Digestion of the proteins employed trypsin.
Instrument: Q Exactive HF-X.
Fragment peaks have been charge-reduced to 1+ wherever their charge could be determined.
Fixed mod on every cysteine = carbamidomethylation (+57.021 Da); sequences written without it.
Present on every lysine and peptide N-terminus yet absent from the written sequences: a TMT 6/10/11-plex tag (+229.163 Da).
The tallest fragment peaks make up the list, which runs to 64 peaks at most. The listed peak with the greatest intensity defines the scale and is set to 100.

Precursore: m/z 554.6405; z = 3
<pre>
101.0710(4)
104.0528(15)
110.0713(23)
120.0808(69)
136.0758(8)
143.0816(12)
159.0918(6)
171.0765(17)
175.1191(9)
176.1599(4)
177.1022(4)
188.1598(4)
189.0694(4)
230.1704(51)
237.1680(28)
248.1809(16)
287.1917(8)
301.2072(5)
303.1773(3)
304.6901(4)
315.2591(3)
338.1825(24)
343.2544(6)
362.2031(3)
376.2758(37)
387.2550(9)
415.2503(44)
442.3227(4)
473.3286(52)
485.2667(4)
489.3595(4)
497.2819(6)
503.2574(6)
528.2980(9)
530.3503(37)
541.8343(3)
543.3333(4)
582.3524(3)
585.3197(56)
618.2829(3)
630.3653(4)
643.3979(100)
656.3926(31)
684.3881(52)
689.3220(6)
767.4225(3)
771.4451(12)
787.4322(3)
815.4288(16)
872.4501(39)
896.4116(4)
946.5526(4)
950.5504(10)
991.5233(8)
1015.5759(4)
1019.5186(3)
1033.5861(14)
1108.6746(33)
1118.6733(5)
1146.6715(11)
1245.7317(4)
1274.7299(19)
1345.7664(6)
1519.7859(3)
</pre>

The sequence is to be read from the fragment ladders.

The precursor ion (m/z 554.6405, charge 3+) has a neutral mass of 1660.900 Da.

y fragments, read from the C-terminus, starting with one water and one proton (19.018):
y1 376.2758: +357.2580 = K(+229.16)
y2 473.3286: +97.0528 = P
y3 530.3503: +57.0217 = G
y4 643.3979: +113.0476 = P(+15.99)
Last y -> MH+ (whole peptide): 1018.51 = a gap that this step does not resolve

b series read N-terminus first; origin at a proton (1.007):
b1 287.1917: +286.1844 = G with the terminal +229.16
b2 415.2503: +128.0586 = Q
b3 528.2980: +113.0477 = P(+15.99)
b4 585.3197: +57.0217 = G
b5 684.3881: +99.0684 = V
b6 815.4288: +131.0407 = M
b7 872.4501: +57.0213 = G
b8 1019.5186: +147.0685 = F

For the matched peptide, GQP(ox)GVMGFP(ox)GPK, the calculated mass is 1660.901 Da.

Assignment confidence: probable
Ions assigned:
643.3979	y4
120.0808	immonium F
585.3197	b4
684.3881	b5
473.3286	y2
230.1704	cleaved tag
415.2503	b2
872.4501	b7
376.2758	y1
530.3503	y3
656.3926	a5
237.1680	y2²⁺
171.0765	int. P(ox)G
815.4288	b6
104.0528	immonium M
143.0816	int. P(ox)G-CO
387.2550	a2
528.2980	b3
991.5233	a8
287.1917	b1
101.0710	immonium Q
189.0694	int. MG
1019.5186	b8
787.4322	a6